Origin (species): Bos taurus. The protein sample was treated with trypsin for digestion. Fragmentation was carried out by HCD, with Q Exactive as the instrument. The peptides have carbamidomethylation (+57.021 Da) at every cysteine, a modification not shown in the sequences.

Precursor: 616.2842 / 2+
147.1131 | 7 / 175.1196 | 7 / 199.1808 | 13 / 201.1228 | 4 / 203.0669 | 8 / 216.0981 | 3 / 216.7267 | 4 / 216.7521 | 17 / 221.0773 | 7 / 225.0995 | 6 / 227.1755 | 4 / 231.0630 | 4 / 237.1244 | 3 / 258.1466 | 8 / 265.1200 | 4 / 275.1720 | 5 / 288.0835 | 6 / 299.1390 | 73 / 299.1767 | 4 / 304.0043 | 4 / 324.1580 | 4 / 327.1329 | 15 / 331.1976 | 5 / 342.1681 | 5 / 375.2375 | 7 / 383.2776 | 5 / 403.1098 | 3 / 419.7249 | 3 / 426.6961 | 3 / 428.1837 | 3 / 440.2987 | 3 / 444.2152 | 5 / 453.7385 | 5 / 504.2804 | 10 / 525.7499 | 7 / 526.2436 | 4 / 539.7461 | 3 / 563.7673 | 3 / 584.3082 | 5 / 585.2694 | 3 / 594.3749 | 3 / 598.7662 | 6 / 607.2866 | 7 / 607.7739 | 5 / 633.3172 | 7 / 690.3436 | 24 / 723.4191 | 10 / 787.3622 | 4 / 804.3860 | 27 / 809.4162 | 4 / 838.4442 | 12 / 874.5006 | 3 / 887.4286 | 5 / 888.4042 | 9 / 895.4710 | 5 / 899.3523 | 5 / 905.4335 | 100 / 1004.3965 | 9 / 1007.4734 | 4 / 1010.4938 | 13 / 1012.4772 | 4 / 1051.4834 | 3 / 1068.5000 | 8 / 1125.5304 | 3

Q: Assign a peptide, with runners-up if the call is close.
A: {"YYTNGEETVR": "99%"}

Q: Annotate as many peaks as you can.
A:
905.4335 y8
299.1390 a2
804.3860 y7
690.3436 y6
327.1329 b2
504.2804 y4
888.4042 y8-NH3
1068.5000 y9
607.2866 p-H2O 2+
175.1196 y1
633.3172 y5
525.7499 y9-H2O 2+
375.2375 y3
444.2152 y8-H2O 2+
607.7739 p-NH3 2+
887.4286 y8-H2O
526.2436 y9-NH3 2+
201.1228 internal TV
265.1200 internal YT
787.3622 y7-NH3
1051.4834 y9-NH3
216.0981 internal TN
237.1244 internal YT-CO
428.1837 b3

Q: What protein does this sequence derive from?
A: DR-beta chain (Q30263), residues 59 to 68; it is shared, with other genes numbering 9.

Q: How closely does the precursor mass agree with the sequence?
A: That is an error of +1.8 ppm, since the calculated m/z is 616.2831.

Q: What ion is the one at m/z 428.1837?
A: m/z 428.1837 corresponds to b3, i.e. the first 3 residues (YYT), charge 1+.

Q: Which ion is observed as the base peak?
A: m/z: 905.4335 | Ion: y8 | Description: the last 8 residues (TNGEETVR), charge 1+